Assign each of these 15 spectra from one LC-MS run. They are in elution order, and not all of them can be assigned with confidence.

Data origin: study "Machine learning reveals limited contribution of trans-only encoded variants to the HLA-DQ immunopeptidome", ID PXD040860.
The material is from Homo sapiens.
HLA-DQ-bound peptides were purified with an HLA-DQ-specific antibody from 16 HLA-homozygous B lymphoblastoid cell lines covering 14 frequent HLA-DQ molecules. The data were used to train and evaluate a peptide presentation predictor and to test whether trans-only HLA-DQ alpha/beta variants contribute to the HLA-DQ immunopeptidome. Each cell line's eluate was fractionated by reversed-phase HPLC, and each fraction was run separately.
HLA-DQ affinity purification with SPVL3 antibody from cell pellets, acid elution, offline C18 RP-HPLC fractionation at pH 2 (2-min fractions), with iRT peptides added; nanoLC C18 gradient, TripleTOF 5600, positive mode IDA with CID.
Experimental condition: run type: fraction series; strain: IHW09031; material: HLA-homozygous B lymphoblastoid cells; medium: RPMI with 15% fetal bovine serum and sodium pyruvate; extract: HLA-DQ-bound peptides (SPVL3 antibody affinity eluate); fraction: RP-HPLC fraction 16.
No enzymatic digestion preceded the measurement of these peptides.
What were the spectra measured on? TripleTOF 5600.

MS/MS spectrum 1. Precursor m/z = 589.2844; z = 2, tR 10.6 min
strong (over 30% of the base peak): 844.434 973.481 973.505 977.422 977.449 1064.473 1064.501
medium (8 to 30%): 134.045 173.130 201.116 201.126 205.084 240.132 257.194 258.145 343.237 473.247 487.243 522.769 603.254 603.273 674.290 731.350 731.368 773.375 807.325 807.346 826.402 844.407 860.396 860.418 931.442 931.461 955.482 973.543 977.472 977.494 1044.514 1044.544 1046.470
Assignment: ISGLKTEDEAD, probable, 95%
Modified residues: none
Chemical formula: C48H80N12O22
Calculated mass: 1176.5510 Da
Backbone bonds with an ion: 7 of 10
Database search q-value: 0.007
Protein's organism: Homo sapiens
Marked peaks: y1 = 134.045, a2 = 173.130, b2 = 201.126, y2 = 205.084, b3-H2O = 240.132, b3 = 258.145, int LKT = 343.237, b9^2+ = 487.243, b10^2+ = 522.769, y7 = 807.346, b8-H2O = 826.402, b8 = 844.434, b9-H2O = 955.482, b9 = 973.481, y9 = 977.449, b10 = 1044.514, y10-H2O = 1046.470, y10 = 1064.473

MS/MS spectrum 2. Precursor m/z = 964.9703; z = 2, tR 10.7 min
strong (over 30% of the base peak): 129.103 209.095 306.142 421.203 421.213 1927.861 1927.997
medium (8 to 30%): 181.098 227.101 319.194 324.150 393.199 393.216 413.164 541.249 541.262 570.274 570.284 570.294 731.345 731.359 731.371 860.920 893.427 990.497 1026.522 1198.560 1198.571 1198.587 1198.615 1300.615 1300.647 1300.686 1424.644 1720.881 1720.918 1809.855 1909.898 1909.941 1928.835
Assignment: (pyro)-QPPPPEPKGDATPEGEKAT, probable, 90%
Modified residues: cyclisation to pyroglutamate on the N-terminus
Chemical formula: C84H129N21O31
Calculated mass: 1927.9163 Da
Backbone bonds with an ion: 8 of 18
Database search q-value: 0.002
Protein's organism: Homo sapiens
Marked peaks: a2 = 181.098, b2 = 209.095, b3 = 306.142, y3 = 319.194, int PPE = 324.150, int PEGE = 413.164, int PPPE = 421.203, int PEGEK = 541.262, int PKGDAT = 570.284, y7 = 731.359, y17^2+ = 860.920, b9-H2O = 893.427, b10 = 1026.522, b12 = 1198.571, y13 = 1300.647, b14 = 1424.644, y17 = 1720.881, b18 = 1809.855

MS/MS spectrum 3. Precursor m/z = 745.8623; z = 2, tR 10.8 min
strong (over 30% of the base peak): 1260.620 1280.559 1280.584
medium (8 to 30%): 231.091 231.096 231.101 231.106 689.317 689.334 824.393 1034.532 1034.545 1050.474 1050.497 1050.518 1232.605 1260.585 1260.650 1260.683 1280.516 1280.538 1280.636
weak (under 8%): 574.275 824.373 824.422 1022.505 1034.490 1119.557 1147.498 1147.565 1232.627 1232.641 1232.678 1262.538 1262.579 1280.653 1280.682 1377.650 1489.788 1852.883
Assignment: LPPAGRPSEEPEPD, probable, 90%
Modified residues: none
Chemical formula: C64H99N17O24
Calculated mass: 1489.7049 Da
Backbone bonds with an ion: 4 of 13
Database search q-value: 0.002
Protein's organism: Homo sapiens
Marked peaks: y2 = 231.096, y13^2+ = 689.317, b10 = 1034.532, a12 = 1232.627, b12 = 1260.620, y12-H2O = 1262.579, y12 = 1280.584, y13 = 1377.650

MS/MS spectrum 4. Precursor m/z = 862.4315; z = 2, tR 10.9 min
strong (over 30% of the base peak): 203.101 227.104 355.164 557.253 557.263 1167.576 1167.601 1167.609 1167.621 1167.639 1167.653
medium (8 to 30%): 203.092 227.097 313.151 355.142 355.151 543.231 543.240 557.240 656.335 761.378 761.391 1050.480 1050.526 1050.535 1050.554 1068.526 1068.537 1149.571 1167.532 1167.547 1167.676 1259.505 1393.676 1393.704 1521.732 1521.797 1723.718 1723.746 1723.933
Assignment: (pyro)-QTSKDSPNKVVPEQPS, probable, 90%
Modified residues: cyclisation to pyroglutamate on the N-terminus
Chemical formula: C73H118N20O28
Calculated mass: 1722.8424 Da
Backbone bonds with an ion: 5 of 15
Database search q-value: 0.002
Protein's organism: Homo sapiens
Marked peaks: y2 = 203.101, y3-H2O = 313.151, int PEQ = 355.164, b5 = 543.240, y5 = 557.253, y6 = 656.335, b14^2+ = 761.378, b10-H2O = 1050.526, b10 = 1068.537, b11-H2O = 1149.571, b11 = 1167.601, b13 = 1393.704, b14 = 1521.732

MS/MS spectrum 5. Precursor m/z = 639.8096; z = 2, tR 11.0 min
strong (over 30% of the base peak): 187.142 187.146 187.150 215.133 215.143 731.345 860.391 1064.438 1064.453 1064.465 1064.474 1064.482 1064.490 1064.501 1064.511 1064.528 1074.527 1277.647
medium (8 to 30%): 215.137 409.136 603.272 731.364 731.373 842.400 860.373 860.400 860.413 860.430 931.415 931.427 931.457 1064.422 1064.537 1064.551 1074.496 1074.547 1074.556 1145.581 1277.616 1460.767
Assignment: TISGLKTEDEAD, probable, 90%
Modified residues: none
Chemical formula: C52H87N13O24
Calculated mass: 1277.5987 Da
Backbone bonds with an ion: 3 of 11
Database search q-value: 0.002
Protein's organism: Homo sapiens
Marked peaks: a2 = 187.146, b2 = 215.137, y10 = 1064.474, b10 = 1074.527, b11 = 1145.581

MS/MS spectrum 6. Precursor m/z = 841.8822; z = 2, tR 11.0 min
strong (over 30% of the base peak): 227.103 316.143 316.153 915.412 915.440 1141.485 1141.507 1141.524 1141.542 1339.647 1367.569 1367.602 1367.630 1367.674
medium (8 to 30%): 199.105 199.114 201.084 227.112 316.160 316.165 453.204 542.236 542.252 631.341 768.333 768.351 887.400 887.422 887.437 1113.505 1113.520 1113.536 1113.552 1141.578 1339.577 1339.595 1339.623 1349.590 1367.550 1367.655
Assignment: DRVAGESAEPEPEPEA, uncertain, 60%
Marked peaks: y2-H2O = 201.084, y3 = 316.153, y5 = 542.252, y7 = 768.333, b8-H2O = 768.351, a9 = 887.422, b9 = 915.412, a11 = 1113.505, b11 = 1141.507, a13 = 1339.595, b13-H2O = 1349.590, b13 = 1367.602

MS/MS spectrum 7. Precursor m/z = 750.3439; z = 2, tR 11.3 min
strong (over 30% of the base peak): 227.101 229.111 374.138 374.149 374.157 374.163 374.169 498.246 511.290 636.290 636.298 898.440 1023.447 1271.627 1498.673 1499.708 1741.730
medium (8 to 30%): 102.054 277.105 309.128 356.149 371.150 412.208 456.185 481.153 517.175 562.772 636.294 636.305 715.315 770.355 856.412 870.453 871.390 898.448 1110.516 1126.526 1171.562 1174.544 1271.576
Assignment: IDPDAKVEEEPEE, probable, 90%
Modified residues: none
Chemical formula: C63H98N14O28
Calculated mass: 1498.6675 Da
Backbone bonds with an ion: 4 of 12
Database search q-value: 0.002
Protein's organism: Homo sapiens
Marked peaks: Imm-E = 102.054, y2 = 277.105, y3-H2O = 356.149, y3 = 374.157, y11^2+ = 636.290, b10 = 1126.526, y10 = 1174.544, y11 = 1271.576

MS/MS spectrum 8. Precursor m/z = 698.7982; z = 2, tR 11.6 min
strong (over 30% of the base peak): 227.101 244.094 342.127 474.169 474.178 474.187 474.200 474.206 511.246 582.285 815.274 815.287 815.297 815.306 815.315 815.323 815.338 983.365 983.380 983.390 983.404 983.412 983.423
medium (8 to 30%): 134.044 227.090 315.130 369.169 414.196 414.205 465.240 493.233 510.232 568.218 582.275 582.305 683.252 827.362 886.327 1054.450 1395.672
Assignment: GAVDAPAPDEPEGGD, probable, 90%
Modified residues: none
Chemical formula: C57H85N15O26
Calculated mass: 1395.5790 Da
Backbone bonds with an ion: 6 of 14
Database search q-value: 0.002
Protein's organism: Homo sapiens
Marked peaks: y1 = 134.044, int EGG = 244.094, int PDE = 342.127, b5 = 414.196, y5 = 474.187, b6-H2O = 493.233, b6 = 511.246, int PDEPE = 568.218, b7 = 582.285, y8 = 815.306, y9 = 886.327, y10 = 983.390, y11 = 1054.450

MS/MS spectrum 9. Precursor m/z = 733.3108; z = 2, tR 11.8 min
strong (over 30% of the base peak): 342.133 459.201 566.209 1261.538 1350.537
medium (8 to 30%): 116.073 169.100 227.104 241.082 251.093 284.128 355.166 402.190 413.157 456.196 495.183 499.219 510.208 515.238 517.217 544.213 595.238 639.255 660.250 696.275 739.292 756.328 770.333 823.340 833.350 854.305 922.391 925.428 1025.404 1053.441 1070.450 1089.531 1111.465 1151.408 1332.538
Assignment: DAPAPDEPEGGDGAAP, probable, 90%
Modified residues: none
Chemical formula: C60H88N16O27
Calculated mass: 1464.6005 Da
Backbone bonds with an ion: 6 of 15
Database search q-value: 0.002
Protein's organism: Homo sapiens
Marked peaks: y1 = 116.073, y2-H2O = 169.100, b3 = 284.128, int PDE = 342.133, b4 = 355.166, b7 = 696.275, y9 = 770.333, b9 = 922.391, y12 = 1111.465, b12 = 1151.408, b14-H2O = 1261.538, b15-H2O = 1332.538, b15 = 1350.537

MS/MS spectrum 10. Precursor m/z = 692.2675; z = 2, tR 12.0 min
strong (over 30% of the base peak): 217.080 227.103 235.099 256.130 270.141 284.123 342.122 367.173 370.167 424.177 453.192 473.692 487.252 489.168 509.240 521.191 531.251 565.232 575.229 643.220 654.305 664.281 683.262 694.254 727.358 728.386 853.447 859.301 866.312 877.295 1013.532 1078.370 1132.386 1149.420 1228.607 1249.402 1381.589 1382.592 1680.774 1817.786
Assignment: GPEDEDSFSNAES, probable, 90%
Modified residues: none
Chemical formula: C55H78N14O28
Calculated mass: 1382.5110 Da
Backbone bonds with an ion: 5 of 12
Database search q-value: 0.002
Protein's organism: Homo sapiens
Marked peaks: y2-H2O = 217.080, y2 = 235.099, a3 = 256.130, b3 = 284.123, int PED = 342.122, b6 = 643.220, parent-H2O^2+ = 683.262, b8-H2O = 859.301, b8 = 877.295, b10 = 1078.370, b11-NH3 = 1132.386, b11 = 1149.420

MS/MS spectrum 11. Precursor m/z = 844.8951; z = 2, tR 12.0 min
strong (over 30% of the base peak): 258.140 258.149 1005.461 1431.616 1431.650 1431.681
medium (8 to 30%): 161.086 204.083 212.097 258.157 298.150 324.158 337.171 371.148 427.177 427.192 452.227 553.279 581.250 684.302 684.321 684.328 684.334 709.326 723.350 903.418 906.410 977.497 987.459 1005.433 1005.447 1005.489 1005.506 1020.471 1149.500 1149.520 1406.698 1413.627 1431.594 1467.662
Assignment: GPGAPPEQEAAPAEEPAA, probable, 90%
Modified residues: none
Chemical formula: C72H109N19O28
Calculated mass: 1687.7689 Da
Backbone bonds with an ion: 5 of 17
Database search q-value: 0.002
Protein's organism: Homo sapiens
Marked peaks: y2 = 161.086, b3 = 212.097, y3 = 258.149, int PPE = 324.158, int PAEE = 427.177, int PPEQE = 581.250, y7 = 684.321, b11-H2O = 987.459, b11 = 1005.461, y14 = 1406.698, b15-H2O = 1413.627, b15 = 1431.650

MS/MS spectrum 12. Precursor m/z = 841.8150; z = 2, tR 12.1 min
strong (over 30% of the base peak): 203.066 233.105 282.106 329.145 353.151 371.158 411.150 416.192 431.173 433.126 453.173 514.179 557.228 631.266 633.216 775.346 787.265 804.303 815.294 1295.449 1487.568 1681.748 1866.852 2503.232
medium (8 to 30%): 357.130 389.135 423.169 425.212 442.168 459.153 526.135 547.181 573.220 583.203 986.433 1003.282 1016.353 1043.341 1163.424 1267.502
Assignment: SDNVDSADAEEDDSDV, probable, 90%
Modified residues: none
Chemical formula: C63H95N17O37
Calculated mass: 1681.6075 Da
Backbone bonds with an ion: 4 of 15
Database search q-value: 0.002
Protein's organism: Homo sapiens
Marked peaks: b2 = 203.066, y2 = 233.105, b4 = 416.192, b5-NH3 = 514.179, b8-NH3 = 787.265, b8 = 804.303

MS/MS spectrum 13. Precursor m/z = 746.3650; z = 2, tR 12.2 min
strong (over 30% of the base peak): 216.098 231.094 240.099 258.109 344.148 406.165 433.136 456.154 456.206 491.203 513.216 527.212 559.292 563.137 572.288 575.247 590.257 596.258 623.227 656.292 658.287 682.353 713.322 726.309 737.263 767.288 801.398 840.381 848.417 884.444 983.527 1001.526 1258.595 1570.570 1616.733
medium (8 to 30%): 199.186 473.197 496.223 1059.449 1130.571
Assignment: IITDEQTTVEQQS, secure, 99%
Modified residues: none
Chemical formula: C61H102N16O27
Calculated mass: 1490.7100 Da
Backbone bonds with an ion: 6 of 12
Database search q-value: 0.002
Protein's organism: Homo sapiens
Marked peaks: a2 = 199.186, y2-H2O = 216.098, y3-H2O = 344.148, y4-H2O = 473.197, y4 = 491.203, b5 = 572.288, y5 = 590.257, b6-H2O = 682.353, b7 = 801.398, b8-H2O = 884.444, b9-H2O = 983.527, b9 = 1001.526, b10 = 1130.571, b11 = 1258.595

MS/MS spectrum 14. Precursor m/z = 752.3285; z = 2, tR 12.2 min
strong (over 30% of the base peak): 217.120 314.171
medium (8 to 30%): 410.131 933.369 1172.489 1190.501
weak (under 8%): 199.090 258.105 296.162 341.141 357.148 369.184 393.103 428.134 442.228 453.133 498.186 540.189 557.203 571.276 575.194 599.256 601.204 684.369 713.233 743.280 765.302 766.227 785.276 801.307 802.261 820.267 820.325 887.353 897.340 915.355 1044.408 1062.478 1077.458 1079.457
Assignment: EDNSESSAIEQPPT, probable, 90%
Modified residues: none
Chemical formula: C60H94N16O29
Calculated mass: 1502.6373 Da
Backbone bonds with an ion: 6 of 13
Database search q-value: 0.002
Protein's organism: Homo sapiens
Marked peaks: y2 = 217.120, int EQ = 258.105, y3-H2O = 296.162, y3 = 314.171, b4-H2O = 428.134, y4 = 442.228, b5-H2O = 557.203, y5 = 571.276, b5 = 575.194, y6 = 684.369, b8-H2O = 802.261, b8 = 820.267, b9-H2O = 915.355, b9 = 933.369, b10-H2O = 1044.408, b11-H2O = 1172.489, b11 = 1190.501

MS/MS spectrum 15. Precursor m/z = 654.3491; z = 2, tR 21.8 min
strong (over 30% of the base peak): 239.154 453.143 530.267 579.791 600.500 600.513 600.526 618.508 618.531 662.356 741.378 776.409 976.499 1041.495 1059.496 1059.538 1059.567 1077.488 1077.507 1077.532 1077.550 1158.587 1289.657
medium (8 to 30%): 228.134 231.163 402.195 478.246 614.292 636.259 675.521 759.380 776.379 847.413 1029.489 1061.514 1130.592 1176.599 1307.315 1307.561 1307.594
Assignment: FSKDAINAETVL, secure, 99%
Modified residues: none
Chemical formula: C58H94N14O20
Calculated mass: 1306.6769 Da
Backbone bonds with an ion: 7 of 11
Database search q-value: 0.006
Protein's organism: Homo sapiens
Marked peaks: y2 = 231.163, int SKDA = 402.195, b4 = 478.246, b10-H2O^2+ = 530.267, b11-H2O^2+ = 579.791, b6 = 662.356, b7-NH3 = 759.380, b7 = 776.379, b8 = 847.413, b9 = 976.499, b10-H2O = 1059.496, b10 = 1077.532, b11-H2O = 1158.587, b11 = 1176.599